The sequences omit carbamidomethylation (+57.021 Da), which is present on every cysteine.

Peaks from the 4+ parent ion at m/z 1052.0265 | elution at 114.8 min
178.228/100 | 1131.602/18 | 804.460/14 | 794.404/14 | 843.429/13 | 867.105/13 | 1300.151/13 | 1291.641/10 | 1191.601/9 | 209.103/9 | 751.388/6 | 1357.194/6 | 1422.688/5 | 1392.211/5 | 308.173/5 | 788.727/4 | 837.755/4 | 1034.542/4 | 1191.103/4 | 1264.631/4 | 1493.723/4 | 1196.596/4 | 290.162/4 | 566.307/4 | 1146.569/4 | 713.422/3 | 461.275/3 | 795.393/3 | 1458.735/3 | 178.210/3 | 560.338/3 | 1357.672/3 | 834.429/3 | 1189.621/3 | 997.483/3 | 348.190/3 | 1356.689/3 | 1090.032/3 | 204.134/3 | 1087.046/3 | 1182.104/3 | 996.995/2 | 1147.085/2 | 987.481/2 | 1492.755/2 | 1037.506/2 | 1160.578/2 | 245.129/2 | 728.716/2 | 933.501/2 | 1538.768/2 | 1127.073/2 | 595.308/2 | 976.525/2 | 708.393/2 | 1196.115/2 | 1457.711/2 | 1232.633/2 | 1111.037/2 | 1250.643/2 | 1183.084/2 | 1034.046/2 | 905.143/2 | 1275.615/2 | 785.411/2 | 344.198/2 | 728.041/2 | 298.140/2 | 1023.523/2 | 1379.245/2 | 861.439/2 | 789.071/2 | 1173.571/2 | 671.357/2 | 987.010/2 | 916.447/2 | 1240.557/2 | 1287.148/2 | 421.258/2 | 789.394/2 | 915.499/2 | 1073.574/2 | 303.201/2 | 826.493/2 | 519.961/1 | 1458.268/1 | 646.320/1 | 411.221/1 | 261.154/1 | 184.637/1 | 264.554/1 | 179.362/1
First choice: HAVLGAANSRPDLILTGHQDNAEFALAMCPTEPFVLSGGK
ID confidence: 0.99
Chemical formula: C184H290N52O57S2
Error: -1.5 ppm
Explained intensity: 50%
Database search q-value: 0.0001
Protein: WD-40 repeat-containing protein MSI4 (MSI4, O22607)
Position in protein: 201-240
Measured neutral mass: 4204.077 Da
Order not fixed by the main ion series: H1-A2, G5-S9, R10-D12, L15-Q19, N21-A22, P33-F34, G39-K40
Matched peaks: 204.134 [y2]; 261.154 [y3]; 348.190 [y4]; 461.275 [y5]; 560.338 [y6]; 804.460 [y8]; 933.501 [y9]; 1034.542 [y10]; 1131.602 [y11]; 566.307 [y11^2]; 1291.641 [y12]; 646.320 [y12^2]; 1422.688 [y13]; 1493.723 [y14]; 209.103 [b2]; 308.173 [b3]; 421.258 [b4]; 411.221 [b9^2]; 1189.621 [b12]; 595.308 [b12^2]; 708.393 [b14^2]; 976.525 [b19^2]; 1034.046 [b20^2]; 751.388 [b22^3]; 1191.103 [b23^2]; 794.404 [b23^3]; 1264.631 [b24^2]; 843.429 [b24^3]; 1300.151 [b25^2]; 867.105 [b25^3]; 1356.689 [b26^2]; 1392.211 [b27^2]; 1457.711 [b28^2]; 915.499 [y9-H2O]; 795.393 [y15-NH3^2]; 290.162 [b3-H2O]; 1182.104 [b23-H2O^2]; 245.129 [internal PF]; 344.198 [internal PFV]; 1191.601 [b23^2 isotope]; 1357.194 [b26^2 isotope]

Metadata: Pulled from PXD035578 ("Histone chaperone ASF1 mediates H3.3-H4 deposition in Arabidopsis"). The sample was sourced from Arabidopsis thaliana. Cleavage enzyme: trypsin. Fragmentation was carried out by HCD.